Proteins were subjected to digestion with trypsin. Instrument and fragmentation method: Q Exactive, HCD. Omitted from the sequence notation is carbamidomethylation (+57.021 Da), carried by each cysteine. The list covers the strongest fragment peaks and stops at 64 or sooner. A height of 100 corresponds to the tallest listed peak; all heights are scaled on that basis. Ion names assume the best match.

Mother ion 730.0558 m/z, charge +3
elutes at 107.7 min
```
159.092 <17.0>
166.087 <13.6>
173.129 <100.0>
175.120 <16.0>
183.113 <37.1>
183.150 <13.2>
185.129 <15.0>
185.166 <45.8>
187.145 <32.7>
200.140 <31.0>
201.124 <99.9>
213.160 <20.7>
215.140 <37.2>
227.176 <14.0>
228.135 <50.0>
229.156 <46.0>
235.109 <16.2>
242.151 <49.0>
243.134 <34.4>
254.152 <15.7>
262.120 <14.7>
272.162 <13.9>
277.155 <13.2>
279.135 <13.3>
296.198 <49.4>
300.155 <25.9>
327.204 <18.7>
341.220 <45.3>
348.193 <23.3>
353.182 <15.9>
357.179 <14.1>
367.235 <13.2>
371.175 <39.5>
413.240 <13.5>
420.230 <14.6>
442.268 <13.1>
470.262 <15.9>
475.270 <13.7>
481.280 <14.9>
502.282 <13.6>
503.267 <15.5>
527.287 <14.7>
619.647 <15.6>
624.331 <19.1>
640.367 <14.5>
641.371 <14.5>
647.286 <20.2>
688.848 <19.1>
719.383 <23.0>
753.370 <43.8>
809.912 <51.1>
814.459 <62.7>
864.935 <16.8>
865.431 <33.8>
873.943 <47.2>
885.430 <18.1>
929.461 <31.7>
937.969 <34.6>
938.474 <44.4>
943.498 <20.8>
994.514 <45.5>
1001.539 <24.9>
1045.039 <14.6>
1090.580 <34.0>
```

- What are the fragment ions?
  173.129: a2; 183.113: b2-H2O; 201.124: b2; 296.198: b3-H2O; 300.155: int LGE; 420.230: y3; 442.268: b4; 624.331: y11²⁺; 688.848: y12²⁺; 719.383: y6; 753.370: y13²⁺; 809.912: y14²⁺; 864.935: y15-H2O²⁺; 865.431: y15-NH3²⁺; 873.943: y15²⁺; 937.969: y16²⁺; 938.474: y16²⁺ M+1; 994.514: y17²⁺; 1045.039: y18²⁺

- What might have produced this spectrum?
  VTLQQLEEGSRLDLGECLK
Estimated probability: 0.99